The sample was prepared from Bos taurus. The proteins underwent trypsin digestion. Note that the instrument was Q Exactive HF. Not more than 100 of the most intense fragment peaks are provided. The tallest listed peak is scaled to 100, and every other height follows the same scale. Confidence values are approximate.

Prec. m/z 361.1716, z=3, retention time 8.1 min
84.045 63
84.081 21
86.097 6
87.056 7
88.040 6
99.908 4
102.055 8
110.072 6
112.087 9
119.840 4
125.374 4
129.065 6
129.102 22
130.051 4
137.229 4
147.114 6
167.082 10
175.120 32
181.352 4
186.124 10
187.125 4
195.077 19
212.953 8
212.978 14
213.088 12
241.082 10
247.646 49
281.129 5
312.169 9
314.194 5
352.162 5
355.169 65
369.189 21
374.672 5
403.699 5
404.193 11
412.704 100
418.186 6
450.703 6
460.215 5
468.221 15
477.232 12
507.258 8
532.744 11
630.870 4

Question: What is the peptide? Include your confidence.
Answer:
1) QESNEYRR: 99%

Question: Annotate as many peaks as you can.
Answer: 84.045 is immonium E-H2O | 87.056 is immonium N | 102.055 is immonium E | 112.087 is immonium R-NH3 | 175.120 is y1 | 241.082 is b2-NH3 | 247.646 is y3^2 | 312.169 is y4^2 | 314.194 is y2-NH3 | 355.169 is precursor-H2O^3 | 369.189 is y5^2 | 403.699 is y6-H2O^2 | 404.193 is y6-NH3^2 | 412.704 is y6^2 | 468.221 is y7-H2O^2 | 477.232 is y7^2

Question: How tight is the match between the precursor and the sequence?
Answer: theoretical_mz=361.1722; error=-1.7 ppm.

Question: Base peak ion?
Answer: m/z 412.704 represents y6^2, namely the last 6 residues (SNEYRR), charge 2+.

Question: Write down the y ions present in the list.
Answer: y1, y3, y4, y5, y6 and y7.

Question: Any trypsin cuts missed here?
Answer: The sequence shows 1: after R7.